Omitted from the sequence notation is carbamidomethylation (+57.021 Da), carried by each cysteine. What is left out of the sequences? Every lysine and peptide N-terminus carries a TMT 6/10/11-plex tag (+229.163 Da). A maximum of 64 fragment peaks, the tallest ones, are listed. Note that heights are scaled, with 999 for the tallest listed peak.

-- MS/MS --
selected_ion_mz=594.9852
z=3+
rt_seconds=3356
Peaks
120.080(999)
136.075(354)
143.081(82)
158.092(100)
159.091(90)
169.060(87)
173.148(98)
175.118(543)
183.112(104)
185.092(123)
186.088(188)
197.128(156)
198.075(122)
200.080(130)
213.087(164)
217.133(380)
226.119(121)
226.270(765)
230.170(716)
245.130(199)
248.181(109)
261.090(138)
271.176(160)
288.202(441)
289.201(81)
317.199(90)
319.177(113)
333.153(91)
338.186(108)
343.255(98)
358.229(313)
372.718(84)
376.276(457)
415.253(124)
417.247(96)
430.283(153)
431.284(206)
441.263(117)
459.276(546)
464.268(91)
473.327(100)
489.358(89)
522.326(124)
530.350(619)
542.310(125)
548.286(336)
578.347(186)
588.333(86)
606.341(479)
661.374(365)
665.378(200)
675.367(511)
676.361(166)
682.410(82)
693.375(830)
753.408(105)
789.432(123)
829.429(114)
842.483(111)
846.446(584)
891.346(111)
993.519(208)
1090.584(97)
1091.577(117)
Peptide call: QTFSPFGQIMEIR
Posterior probability: 0.99
Precursor mass error: +0.0 ppm | Explained intensity: 64% | Bond coverage: 12 of 12 | Stretches of unproven order: none
Fragment annotation: 120.080: imm F, 693.375: b4, 230.170: cleaved tag, 846.446: y7, 459.276: b2, 175.118: y1, 675.367: b4-H2O, 606.341: b3, 288.202: y2, 217.133: int(PF-CO), 661.374: y5, 548.286: y4, 358.229: b1, 993.519: y8, 431.284: a2, 665.378: a4, 245.130: int(PF), 186.088: int(GQ), 578.347: a3, 676.361: b4-NH3, 271.176: y2-NH3, 261.090: int(ME), 789.432: y6, 185.092: int(SP), 441.263: b2-H2O, 829.429: y7-NH3, 158.092: y1-NH3, 1090.584: y9, 417.247: y3, 333.153: int(FGQ), 588.333: b3-H2O

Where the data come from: In terms of species, the sample is from Homo sapiens. Sample details: strain: SaOS-2; material: osteosarcoma cells; tmt mix: MST4 overexpression and empty vector control, three replicates each. Proteolytic enzyme: trypsin. Data were collected with HCD fragmentation on Orbitrap Fusion.